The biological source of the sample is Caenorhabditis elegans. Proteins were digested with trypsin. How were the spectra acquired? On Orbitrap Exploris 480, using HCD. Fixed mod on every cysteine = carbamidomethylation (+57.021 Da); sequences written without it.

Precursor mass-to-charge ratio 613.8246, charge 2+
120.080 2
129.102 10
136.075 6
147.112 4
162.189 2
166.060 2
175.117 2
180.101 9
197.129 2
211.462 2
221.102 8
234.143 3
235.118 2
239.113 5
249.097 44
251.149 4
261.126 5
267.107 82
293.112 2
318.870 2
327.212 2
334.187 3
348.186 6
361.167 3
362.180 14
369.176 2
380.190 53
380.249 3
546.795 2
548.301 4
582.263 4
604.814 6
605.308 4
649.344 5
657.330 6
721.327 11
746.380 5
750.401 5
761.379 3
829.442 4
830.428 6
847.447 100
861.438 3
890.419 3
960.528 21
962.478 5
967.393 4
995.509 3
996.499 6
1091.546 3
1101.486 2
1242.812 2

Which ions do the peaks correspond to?
- 147.112: y1
- 234.143: y2
- 348.186: y3
- 548.301: y5
- 649.344: y6
- 750.401: y7
- 847.447: y8
- 960.528: y9
- 267.107: b2
- 380.190: b3
- 129.102: y1-18
- 829.442: y8-18
- 830.428: y8-17
- 249.097: b2-18
- 362.180: b3-18
- 861.438: b8-18
- 239.113: a2
- 604.814: parent-18^2+
- 605.308: parent-17^2+
- 251.149: int(HL)

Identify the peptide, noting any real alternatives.
EHLPTTSLNSK, probability 99%

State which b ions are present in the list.
b2 and b3.

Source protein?
RNA-binding protein RO60 (rop-1, Q27274), residues 361 to 371.

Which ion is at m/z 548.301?
The m/z 548.301 peak is y5, meaning the last 5 residues (SLNSK), charge 1+.